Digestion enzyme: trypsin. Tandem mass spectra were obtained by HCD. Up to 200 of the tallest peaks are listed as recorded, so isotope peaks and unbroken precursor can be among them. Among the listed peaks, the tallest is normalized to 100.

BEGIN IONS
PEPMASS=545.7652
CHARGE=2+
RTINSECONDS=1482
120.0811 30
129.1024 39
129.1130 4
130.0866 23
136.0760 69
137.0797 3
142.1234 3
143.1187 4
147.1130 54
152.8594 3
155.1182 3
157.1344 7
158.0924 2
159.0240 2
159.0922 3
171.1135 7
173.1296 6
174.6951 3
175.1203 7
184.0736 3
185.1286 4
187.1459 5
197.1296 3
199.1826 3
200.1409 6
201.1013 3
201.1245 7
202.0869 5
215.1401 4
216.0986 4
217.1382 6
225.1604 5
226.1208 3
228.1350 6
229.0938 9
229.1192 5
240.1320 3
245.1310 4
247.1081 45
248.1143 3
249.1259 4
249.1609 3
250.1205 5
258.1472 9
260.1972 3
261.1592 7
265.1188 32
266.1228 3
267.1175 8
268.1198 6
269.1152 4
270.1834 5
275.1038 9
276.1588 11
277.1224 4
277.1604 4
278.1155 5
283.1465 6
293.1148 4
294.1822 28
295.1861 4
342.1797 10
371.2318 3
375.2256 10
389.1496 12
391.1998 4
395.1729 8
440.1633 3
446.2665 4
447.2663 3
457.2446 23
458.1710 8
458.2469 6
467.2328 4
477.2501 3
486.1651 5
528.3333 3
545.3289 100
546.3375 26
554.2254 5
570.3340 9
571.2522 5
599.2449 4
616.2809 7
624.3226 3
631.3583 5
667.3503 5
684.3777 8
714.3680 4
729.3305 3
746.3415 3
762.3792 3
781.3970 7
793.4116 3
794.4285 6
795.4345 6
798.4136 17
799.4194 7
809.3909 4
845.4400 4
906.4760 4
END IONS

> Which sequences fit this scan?
EYNNIYFK - firm

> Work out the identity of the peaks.
Y immonium	136.08
y1	147.11
y1-H2O	129.10
a2	265.12
F immonium	120.08
y2	294.18
y3	457.24
y1-NH3	130.09
y6	798.41
b3-H2O	389.15
NNI internal	342.18
NN internal	229.09
b2-H2O	275.10
y4	570.33
y5	684.38
y6 13C	799.42
b5-H2O	616.28
y6-NH3	781.40
NI-CO internal	200.14
y3 13C	458.25
NI internal	228.14
YN-CO internal	250.12
y5-NH3	667.35
YN internal	278.12
y2 13C	295.19
b2	293.11
y6-NH3 2+	391.20
Y immonium 13C	137.08
a2 13C	266.12